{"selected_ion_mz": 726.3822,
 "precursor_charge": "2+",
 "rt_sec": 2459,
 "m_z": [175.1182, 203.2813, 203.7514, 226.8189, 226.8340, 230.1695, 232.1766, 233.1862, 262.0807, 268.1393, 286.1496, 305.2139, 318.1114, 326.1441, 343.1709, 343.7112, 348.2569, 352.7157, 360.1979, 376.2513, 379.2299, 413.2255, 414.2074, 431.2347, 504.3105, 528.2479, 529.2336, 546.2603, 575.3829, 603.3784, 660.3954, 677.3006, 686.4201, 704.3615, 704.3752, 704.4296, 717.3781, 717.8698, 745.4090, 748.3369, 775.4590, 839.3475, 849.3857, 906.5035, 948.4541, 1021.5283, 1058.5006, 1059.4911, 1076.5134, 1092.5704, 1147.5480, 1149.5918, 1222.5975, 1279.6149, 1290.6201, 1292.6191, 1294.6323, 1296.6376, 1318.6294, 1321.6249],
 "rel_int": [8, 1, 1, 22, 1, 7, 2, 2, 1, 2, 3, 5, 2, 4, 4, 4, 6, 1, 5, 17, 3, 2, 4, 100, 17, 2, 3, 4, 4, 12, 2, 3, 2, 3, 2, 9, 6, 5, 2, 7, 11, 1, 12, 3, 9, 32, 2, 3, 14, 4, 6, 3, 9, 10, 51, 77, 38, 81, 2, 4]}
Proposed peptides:
  (+304.21)-AQVTAMDAGQR [almost certain, 99%]
Chemical formula: C53[13C]7H103N17[15N]2O20S
Bond coverage: 10 of 10
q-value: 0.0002
Precursor neutral mass: 1450.750 Da
Order not shown by the fragments: none
Interpreted peaks: 175.12 is y1+, 360.20 is y3+, 431.23 is y4+, 546.26 is y5+, 677.30 is y6+, 748.34 is y7+, 849.39 is y8+, 948.45 is y9+, 1076.51 is y10+, 376.25 is b1+, 504.31 is b2+, 603.38 is b3+, 704.43 is b4+, 775.46 is b5+, 906.50 is b6+, 1021.53 is b7+, 1092.57 is b8+, 1149.59 is b9+, 286.15 is y2-NH3+, 343.17 is y3-NH3+, 413.23 is y4-H2O+, 414.21 is y4-NH3+, 528.25 is y5-H2O+, 529.23 is y5-NH3+, 1058.50 is y10-H2O+, 1059.49 is y10-NH3+, 686.42 is b4-H2O+, 348.26 is a1+, 575.38 is a3+, 717.38 is prec-H2O++, 717.87 is prec-NH3++, 318.11 is internal AMD, 305.21 is intact tag

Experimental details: Protein cleavage by trypsin. Which instrument? Orbitrap Fusion Lumos.